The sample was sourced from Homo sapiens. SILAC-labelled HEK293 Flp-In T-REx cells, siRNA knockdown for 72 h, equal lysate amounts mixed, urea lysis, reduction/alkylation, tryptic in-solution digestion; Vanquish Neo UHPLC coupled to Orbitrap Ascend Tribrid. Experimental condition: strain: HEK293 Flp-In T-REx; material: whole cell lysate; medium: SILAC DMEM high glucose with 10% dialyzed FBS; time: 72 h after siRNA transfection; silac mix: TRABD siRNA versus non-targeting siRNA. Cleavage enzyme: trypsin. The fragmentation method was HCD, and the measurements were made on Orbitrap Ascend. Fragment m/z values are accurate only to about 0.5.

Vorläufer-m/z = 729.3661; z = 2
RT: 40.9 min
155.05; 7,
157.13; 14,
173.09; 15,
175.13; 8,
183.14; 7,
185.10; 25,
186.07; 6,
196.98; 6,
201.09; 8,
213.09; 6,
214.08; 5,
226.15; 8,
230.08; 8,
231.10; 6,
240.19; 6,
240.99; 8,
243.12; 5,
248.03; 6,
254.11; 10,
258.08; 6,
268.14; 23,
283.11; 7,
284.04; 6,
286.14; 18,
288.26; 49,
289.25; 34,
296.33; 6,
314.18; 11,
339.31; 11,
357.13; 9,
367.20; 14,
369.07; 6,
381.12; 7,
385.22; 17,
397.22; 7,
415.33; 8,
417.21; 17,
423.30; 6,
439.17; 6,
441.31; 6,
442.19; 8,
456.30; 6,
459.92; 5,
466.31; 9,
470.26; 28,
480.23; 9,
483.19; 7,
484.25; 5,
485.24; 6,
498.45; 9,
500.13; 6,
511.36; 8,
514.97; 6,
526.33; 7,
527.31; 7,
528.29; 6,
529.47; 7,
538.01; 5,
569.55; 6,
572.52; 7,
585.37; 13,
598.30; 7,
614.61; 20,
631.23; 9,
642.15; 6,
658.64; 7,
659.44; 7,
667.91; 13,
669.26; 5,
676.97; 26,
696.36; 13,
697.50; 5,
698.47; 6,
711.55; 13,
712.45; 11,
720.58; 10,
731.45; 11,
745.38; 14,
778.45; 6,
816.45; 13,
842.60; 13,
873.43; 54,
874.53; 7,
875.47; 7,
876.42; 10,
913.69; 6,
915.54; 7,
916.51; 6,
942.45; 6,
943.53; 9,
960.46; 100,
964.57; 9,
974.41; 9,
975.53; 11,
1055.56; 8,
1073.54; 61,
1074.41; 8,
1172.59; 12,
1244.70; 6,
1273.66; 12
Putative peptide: LATVLSGAC[Carbamidomethyl]DGEVR[Label:13C(6)15N(4)] [firm]
Molecular formula: C53[13C]6H102N14[15N]4O22S | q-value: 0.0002 | Taxon: Homo sapiens | Measured neutral mass: 1456.718 Da | Stretches of unproven order: L1-T3, C9-D10, G11-R14
Interpreted peaks: a(2) at 157.13, y(1) or b(2) at 185.10, b(3)-18 at 268.14, b(3) at 286.14, b(4)-18 at 367.20, b(4) at 385.22, y(4) at 470.26, b(5) at 498.45, y(5) or b(6) at 585.37, precursor-18^2+ at 720.58, y(6) at 745.38, y(7) at 816.45, y(8) at 873.43, y(8) M+1 at 874.53, y(9)-18 at 942.45, y(9) at 960.46, y(10)-18 at 1055.56, y(10) at 1073.54, y(10) M+1 at 1074.41, y(11) at 1172.59, y(12) or b(13) at 1273.66